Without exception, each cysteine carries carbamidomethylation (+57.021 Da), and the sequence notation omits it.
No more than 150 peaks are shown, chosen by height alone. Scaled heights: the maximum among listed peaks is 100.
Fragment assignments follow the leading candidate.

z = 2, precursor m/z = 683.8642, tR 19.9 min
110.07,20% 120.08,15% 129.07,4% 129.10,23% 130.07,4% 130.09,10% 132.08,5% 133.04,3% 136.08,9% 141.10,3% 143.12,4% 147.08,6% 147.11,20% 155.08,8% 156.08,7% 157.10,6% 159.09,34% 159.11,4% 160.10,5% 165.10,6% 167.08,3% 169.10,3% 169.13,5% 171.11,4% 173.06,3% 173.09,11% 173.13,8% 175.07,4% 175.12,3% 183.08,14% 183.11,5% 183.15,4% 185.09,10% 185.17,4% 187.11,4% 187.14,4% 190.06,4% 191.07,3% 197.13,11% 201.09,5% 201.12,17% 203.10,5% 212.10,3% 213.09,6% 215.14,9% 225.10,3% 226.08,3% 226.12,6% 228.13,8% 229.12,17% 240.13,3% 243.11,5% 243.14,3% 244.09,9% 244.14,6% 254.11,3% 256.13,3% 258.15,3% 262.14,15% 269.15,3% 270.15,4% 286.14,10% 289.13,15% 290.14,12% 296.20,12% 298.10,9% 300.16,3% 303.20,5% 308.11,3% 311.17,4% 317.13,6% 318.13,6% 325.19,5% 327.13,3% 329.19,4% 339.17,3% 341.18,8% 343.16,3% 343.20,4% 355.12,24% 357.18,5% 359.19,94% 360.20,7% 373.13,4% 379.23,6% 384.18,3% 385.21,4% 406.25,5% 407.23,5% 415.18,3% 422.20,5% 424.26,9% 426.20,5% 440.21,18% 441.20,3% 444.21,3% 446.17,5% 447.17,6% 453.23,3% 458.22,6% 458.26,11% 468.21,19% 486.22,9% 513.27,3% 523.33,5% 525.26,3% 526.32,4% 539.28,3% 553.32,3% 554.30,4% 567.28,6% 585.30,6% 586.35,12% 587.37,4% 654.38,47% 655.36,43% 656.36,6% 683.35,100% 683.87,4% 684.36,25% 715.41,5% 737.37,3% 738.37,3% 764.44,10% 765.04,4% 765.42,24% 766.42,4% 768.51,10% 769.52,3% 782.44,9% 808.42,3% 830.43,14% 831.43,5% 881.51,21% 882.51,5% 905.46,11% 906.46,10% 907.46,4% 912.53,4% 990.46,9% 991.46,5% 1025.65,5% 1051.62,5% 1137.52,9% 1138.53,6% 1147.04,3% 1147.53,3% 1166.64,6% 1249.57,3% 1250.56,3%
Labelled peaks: y(1) +K 147.11 | y(2) +D 262.14 | y(3) +P 359.19 | y(4) +V 458.26 | y(6) +PV 654.38 | y(7) +Q 782.44 | y(8) +V 881.51 | y(10) +GL 1051.62 | y(10)(2+) 526.32 | y(11) +D 1166.64 | b(2) +EA 201.09 | b(5) +DGL 486.22 | y(1)-H2O 129.10 | y(1)-NH3 130.09 | y(3)-H2O 341.18 | y(7)-H2O 764.44 | y(7)-NH3 765.42 | b(2)-H2O 183.08 | b(3)-H2O 298.10 | b(4)-H2O 355.12 | b(5)-H2O 468.21 | b(6)-H2O 567.28 | a(2) 173.09 | p(2+) 683.87 | internal ADG 244.09 | internal DGL 286.14 | internal PVV 296.20 | internal VQP 325.19 | internal ADGL 357.18 | internal DGLV 385.21 | internal VQPV 424.26 | y(3) 13C 360.20 | y(7)-NH3 13C 766.42 | y(8) 13C 882.51
Putative peptide: EADGLVQPVVPDK
P(correct): 99%
Alternative assignments: n/a
Modifications: none
Chemical formula: C60H99N15O21
Calculated monoisotopic mass: 1365.7140 Da
Precursor error: -0.1 ppm
Share of listed intensity explained: 37%
Protein match: ABC transporter ATP-binding protein ARB1 (ARB1, P40024)
Peptide ends: one end was not made by the enzyme
Order not shown by the fragments: E1-A2, G4-L5, P8-V9

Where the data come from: Organism(s): Saccharomyces cerevisiae. The study asks how glucose availability, via the Ras-cAMP-PKA pathway, regulates histone H3K4 trimethylation through phosphorylation of the demethylase Jhd2 by the PKA subunit Tpk2. Affinity purification-mass spectrometry of tagged Jhd2 and Tpk2 from yeast was used to find interacting proteins and to map Jhd2 phosphorylation sites (S321, S340). The sample: material: affinity-purified protein complexes from cell lysate; medium: YPD rich medium; time: grown to OD600 1.0; extract: anti-FLAG or IgG bead affinity purification, on-bead trypsin digest. The digest was prepared with trypsin. Fragment spectra were generated by HCD and measured on Q Exactive HF.